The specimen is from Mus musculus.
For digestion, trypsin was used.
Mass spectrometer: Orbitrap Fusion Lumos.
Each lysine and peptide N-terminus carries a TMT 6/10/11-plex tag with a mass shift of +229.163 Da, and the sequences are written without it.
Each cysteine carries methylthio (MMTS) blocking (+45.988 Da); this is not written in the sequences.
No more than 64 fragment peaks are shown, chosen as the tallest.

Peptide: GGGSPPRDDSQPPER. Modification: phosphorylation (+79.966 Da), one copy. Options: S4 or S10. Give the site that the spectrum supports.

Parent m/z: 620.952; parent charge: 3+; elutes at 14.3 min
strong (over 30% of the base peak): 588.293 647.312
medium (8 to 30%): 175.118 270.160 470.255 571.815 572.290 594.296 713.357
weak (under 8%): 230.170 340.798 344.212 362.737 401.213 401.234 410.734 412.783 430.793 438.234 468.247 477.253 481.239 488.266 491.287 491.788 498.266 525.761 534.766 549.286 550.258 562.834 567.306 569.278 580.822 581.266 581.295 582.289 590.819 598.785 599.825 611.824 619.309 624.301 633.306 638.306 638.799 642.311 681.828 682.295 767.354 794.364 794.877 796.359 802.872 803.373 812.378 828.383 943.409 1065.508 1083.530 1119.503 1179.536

Supporting ion data: y11++ at 647.312, y6 at 713.357 and y8 at 943.409. Fit: S4, not S10. The modified site is S4, giving GGGS(+79.97)PPRDDSQPPER.

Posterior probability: 99%
Assignments: 588.293 = p-H3PO4+++, 647.312 = y11++, 470.255 = b4-H3PO4, 175.118 = y1, 713.357 = y6, 498.266 = y4, 633.306 = b11-H3PO4++, 525.761 = b9-H3PO4++, 481.239 = y4-NH3, 230.170 = whole tag, 943.409 = y8, 1179.536 = y10-NH3, 828.383 = y7, 794.877 = b14-H3PO4++, 638.799 = y11-NH3++, 598.785 = y10++, 682.295 = b11++, 401.234 = b3, 569.278 = b10-H3PO4++, 581.266 = internal-PPRDD, 468.247 = b8-H3PO4++, 638.306 = y11-H2O++, 567.306 = b5-H3PO4, 410.734 = b7-H3PO4++, 550.258 = y9++, 401.213 = y3, 344.212 = b2, 681.828 = b12-H3PO4++